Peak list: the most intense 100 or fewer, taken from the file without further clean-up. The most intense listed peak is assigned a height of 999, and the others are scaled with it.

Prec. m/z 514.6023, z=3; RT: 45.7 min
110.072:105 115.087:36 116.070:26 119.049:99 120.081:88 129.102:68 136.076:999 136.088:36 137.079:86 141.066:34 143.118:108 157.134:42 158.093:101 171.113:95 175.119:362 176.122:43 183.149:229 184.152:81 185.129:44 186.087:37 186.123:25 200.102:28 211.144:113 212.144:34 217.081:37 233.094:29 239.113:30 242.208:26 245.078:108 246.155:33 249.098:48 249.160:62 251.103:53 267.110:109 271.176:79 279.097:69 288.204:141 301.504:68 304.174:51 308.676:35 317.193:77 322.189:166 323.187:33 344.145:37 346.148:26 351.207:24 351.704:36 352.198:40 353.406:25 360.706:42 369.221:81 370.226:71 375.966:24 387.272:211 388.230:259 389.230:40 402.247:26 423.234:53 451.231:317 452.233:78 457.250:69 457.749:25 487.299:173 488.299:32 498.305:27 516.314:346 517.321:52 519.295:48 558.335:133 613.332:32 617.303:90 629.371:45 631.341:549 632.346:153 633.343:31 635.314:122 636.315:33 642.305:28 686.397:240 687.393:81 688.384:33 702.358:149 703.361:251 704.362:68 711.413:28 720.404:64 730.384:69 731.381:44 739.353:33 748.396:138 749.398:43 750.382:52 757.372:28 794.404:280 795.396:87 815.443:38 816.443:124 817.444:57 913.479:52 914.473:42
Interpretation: ALHEPSLYDEVLR, 0.99
Cleavages seen: 10 of 12 | Observed mass: 1540.785 Da
Ion assignments: [(175.119, "y1 +R"), (288.204, "y2 +L"), (387.272, "y3 +V"), (516.314, "y4 +E"), (631.341, "y5 +D"), (794.404, "y6 +Y"), (185.129, "b2 +AL"), (322.189, "b3 +H"), (451.231, "b4 +E"), (635.314, "b6 +PS"), (748.396, "b7 +L"), (158.093, "y1-NH3"), (271.176, "y2-NH3"), (498.305, "y4-H2O"), (613.332, "y5-H2O"), (304.174, "b3-H2O"), (617.303, "b6-H2O"), (730.384, "b7-H2O"), (157.134, "a2"), (423.234, "a4"), (720.404, "a7"), (217.081, "internal-DE-CO"), (239.113, "internal-HE-CO"), (245.078, "internal-DE"), (249.098, "internal-HE-H2O"), (251.103, "internal-YD-CO"), (267.110, "internal-HE"), (279.097, "internal-YD"), (344.145, "internal-DEV"), (110.072, "imm(H)"), (136.076, "imm(Y)"), (137.079, "imm(Y) isotope"), (176.122, "y1 isotope"), (452.233, "b4 isotope"), (517.321, "y4 isotope"), (632.346, "y5 isotope"), (636.315, "b6 isotope"), (731.381, "b7-H2O isotope"), (749.398, "b7 isotope")]

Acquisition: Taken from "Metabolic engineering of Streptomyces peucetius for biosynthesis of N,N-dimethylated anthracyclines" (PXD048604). Sample from Streptomyces peucetius subsp. caesius. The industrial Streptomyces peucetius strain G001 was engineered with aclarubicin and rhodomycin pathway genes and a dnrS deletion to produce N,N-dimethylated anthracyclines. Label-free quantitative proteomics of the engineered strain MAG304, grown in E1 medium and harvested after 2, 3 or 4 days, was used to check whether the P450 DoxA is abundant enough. Proteolysis was carried out with trypsin. Tandem mass spectra were obtained on Q Exactive HF by means of HCD fragmentation.